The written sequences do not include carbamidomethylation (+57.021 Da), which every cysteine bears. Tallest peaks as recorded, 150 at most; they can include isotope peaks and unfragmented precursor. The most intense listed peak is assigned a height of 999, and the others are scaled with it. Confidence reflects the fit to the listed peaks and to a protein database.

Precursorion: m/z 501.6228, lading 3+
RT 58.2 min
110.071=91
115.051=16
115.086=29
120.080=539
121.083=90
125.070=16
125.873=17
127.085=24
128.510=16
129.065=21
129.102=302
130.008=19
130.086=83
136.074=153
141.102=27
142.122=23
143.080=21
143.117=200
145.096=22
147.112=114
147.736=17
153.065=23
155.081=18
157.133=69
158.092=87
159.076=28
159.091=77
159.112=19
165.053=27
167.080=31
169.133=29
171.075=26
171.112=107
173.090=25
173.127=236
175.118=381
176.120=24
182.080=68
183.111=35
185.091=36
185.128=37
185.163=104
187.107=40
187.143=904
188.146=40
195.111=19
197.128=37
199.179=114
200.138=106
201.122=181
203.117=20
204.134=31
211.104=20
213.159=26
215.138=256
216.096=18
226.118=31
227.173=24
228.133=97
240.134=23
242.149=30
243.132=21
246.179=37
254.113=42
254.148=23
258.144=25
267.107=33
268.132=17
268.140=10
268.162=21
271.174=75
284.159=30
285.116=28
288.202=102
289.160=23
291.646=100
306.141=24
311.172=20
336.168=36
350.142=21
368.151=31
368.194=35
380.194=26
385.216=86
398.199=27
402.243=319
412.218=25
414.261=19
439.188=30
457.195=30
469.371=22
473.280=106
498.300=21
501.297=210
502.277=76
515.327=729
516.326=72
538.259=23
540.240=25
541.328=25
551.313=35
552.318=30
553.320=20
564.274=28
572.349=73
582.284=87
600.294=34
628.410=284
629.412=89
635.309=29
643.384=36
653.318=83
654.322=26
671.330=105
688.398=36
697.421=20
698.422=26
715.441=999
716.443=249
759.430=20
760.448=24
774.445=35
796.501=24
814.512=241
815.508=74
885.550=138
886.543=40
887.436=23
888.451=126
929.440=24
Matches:
1. TLGGSTTAVSLLNLR (confidence 0.99)
Modifications: none; Chemical formula: C64H115N19O22; Precursor error: +0.1 ppm; Cleavages seen: 9 of 14; Protein's organism: Phaeodactylum tricornutum; Residues the ladder does not order: T1-L2, G3-T7
Ions assigned: y1 at 175.118; y2 at 288.202; y3 at 402.243; y4 at 515.327; y5 at 628.410; y6 at 715.441; y7 at 814.512; y8 at 885.550; b2 at 215.138; y1-NH3 at 158.092; y2-NH3 at 271.174; y3-NH3 at 385.216; y4-NH3 at 498.300; y6-NH3 at 698.422; y7-H2O at 796.501; b2-H2O at 197.128; b3-H2O at 254.148; b4-H2O at 311.172; b5-H2O at 398.199; b7-H2O at 600.294; b8-H2O at 671.330; a2 at 187.143; internal GG at 115.051; internal LG-CO at 143.117; internal TA-CO at 145.096; internal TA-H2O at 155.081; internal VS-CO at 159.112; internal LG at 171.112; internal TA at 173.090; internal SL-CO at 173.127; internal SL-H2O at 183.111; internal VS at 187.107; internal LL-CO at 199.179; internal LN-CO at 200.138; internal SL at 201.122; internal LL at 227.173; internal LN at 228.133; internal AVS-H2O at 240.134; internal AVS at 258.144; y1 iso1 at 176.120; a2 iso1 at 188.146; y4 iso1 at 516.326; y5 iso1 at 629.412; y6 iso1 at 716.443

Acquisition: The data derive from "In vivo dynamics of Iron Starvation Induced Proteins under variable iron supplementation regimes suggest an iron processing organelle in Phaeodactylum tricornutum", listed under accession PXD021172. organism=Phaeodactylum tricornutum. Experimental condition: material: cells. Peptides were produced with trypsin as the protease. The peptides were measured on Q Exactive Plus.